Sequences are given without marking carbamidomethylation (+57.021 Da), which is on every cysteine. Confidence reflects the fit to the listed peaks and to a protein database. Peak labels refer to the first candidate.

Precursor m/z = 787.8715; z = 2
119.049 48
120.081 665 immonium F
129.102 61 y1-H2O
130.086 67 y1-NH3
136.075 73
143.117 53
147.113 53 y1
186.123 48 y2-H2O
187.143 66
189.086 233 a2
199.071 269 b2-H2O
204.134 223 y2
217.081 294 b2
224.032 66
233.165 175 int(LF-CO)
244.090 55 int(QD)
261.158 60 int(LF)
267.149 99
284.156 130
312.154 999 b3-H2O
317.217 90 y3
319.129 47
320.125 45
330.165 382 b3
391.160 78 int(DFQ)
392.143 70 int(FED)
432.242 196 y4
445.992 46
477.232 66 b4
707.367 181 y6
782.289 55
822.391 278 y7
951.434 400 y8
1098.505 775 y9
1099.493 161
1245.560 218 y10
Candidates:
#1 DTLFFEDFQDLGK: near certain
Formula: C73H103N15O24
Calculated mass: 1573.7300 Da
Precursor error: -1.0 ppm
Matched intensity: 87%

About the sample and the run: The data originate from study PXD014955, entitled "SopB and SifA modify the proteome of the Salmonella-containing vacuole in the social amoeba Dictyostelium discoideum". Species in the dataset: Dictyostelium discoideum and Salmonella enterica subsp. enterica serovar Typhimurium str. 14028S. Conditions of this sample: fraction: gel slice 2. The enzyme used for digestion was trypsin. Note that the data were acquired on Q Exactive with HCD fragmentation.